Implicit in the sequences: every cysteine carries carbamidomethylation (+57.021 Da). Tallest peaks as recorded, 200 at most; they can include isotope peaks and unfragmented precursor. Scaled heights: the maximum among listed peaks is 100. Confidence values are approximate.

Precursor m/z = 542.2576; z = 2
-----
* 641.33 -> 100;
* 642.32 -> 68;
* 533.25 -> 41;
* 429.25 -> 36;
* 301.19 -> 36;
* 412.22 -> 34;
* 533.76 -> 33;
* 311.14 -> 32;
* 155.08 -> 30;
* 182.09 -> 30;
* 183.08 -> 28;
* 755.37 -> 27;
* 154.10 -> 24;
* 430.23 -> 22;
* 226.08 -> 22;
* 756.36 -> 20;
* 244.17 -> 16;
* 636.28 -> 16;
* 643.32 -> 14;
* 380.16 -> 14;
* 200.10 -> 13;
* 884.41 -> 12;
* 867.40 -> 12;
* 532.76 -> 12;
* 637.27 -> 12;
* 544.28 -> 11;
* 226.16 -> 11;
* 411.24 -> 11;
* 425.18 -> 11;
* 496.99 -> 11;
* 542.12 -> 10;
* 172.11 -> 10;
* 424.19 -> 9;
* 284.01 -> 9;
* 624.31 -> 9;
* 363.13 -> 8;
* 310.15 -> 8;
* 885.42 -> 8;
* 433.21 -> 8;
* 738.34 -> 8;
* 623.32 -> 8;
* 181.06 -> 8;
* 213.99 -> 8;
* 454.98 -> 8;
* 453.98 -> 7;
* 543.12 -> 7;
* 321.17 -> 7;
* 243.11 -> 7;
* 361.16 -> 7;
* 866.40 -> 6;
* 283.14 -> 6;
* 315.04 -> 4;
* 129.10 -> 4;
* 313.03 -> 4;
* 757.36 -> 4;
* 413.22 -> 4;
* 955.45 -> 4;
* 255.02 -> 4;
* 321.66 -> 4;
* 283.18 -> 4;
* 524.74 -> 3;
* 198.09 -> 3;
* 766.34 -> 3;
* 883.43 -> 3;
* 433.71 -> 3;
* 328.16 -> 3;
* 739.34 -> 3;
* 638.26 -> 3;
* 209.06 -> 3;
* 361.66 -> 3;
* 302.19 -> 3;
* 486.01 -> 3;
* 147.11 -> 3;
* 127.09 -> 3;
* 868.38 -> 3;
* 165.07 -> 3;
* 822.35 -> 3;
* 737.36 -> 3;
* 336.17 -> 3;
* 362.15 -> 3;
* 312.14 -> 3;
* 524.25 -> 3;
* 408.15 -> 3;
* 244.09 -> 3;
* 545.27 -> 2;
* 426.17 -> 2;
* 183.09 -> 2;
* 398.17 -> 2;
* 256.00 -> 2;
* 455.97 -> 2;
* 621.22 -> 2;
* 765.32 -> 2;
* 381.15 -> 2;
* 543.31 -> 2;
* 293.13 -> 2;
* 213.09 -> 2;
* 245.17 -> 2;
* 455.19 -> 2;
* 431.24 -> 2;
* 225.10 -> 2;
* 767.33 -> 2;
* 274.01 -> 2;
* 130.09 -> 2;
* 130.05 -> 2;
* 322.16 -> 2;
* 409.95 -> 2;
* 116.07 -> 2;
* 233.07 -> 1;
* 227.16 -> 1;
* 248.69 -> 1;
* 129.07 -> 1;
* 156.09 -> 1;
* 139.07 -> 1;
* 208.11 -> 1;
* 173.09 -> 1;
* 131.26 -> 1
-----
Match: QAQ[Deamidated]NPDQGPK (uncertain); alternatively QAQN[Deamidated]PDQGPK (outside chance); alternatively QAQNPDQGPK at M+1 (outside chance)
Protein: Adaptin ear-binding coat-associated protein 2 (NECAP2, Q9NVZ3)
Organism: Homo sapiens
Observed mass: 1082.501 Da
Ion assignments (best match): y1 147.11, y2 244.17, y3 301.19, y4 429.25, y5 544.28, y6 641.33, y6 2+ 321.17, y7 755.37, y8 884.41, y9 955.45, b2 200.10, y1-H2O 129.10, y1-NH3 130.09, y2-H2O 226.16, y3-H2O 283.18, y4-H2O 411.24, y4-NH3 412.22, y6-H2O 623.32, y6-NH3 624.31, y7-H2O 737.36, y7-NH3 738.34, y8-H2O 866.40, y8-H2O 2+ 433.71, b2-H2O 182.09, b2-NH3 183.08, b3-H2O 311.14, b4-H2O 425.18, b6-H2O 637.27, b7-H2O 765.32, a2 172.11, precursor-H2O 2+ 533.25, int(GP-CO) 127.09, int(GP) 155.08, int(PD) 213.09, int(Q[Deamidated]N) 244.09, int(QGP) 283.14, int(PDQG) 398.17, int(GP) isotope 156.09, y2-H2O isotope 227.16, y2 isotope 245.17, y3 isotope 302.19, b3-H2O isotope 312.14, y6 2+ isotope 321.66, y4-NH3 isotope 413.22, precursor-H2O 2+ isotope 533.76, y8 isotope 885.42

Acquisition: This one is from Homo sapiens. The peptides result from digestion with trypsin. The technique used to fragment the peptides was HCD.